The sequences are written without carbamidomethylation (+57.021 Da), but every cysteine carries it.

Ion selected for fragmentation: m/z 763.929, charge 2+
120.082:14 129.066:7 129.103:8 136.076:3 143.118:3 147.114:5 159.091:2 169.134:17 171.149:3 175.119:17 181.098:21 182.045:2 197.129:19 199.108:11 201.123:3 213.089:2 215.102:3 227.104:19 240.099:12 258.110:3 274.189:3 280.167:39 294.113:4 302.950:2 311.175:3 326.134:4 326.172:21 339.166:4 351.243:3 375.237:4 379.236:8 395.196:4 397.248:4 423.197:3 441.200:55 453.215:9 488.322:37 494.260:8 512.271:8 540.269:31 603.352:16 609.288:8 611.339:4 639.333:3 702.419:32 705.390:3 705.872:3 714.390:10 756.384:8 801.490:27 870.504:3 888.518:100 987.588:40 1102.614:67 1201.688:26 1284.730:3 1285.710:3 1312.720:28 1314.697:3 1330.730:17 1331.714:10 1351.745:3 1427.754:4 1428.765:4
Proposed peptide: VPT(+27.99)VDVSVVDLTVR (0.90)
PTMs: formylation on T3 | Intensity explained: 73% | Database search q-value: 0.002 | Observed mass: 1525.843 Da | Order not fixed by the main ion series: none
Fragment annotation: 169.134 = a2; 175.119 = y1; 197.129 = b2; 199.108 = int. PT(+27.99)-CO; 201.123 = int. TV; 215.102 = int. VD; 227.104 = int. PT(+27.99); 274.189 = y2; 326.172 = b3; 375.237 = y3; 441.200 = int. PT(+27.99)VD; 488.322 = y4; 512.271 = a5; 540.269 = b5; 603.352 = y5; 611.339 = a6; 639.333 = b6; 702.419 = y6; 705.390 = y13-H2O 2+; 705.872 = y13-NH3 2+; 714.390 = y13 2+; 801.490 = y7; 870.504 = y8-H2O; 888.518 = y8; 987.588 = y9; 1102.614 = y10; 1201.688 = y11; 1312.720 = y12-H2O; 1330.730 = y12

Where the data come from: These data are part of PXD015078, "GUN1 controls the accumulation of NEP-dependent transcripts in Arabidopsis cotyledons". This one is from Arabidopsis thaliana. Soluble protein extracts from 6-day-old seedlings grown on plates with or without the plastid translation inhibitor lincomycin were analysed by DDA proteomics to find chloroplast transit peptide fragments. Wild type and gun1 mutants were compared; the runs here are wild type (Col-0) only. Sample details: strain: Col-0; genotype: wild type; material: seedlings (cotyledons); treatment: lincomycin; time: 6 days after sowing; extract: soluble protein fraction. Peptides were produced with trypsin as the protease. Note that the instrument was Q Exactive.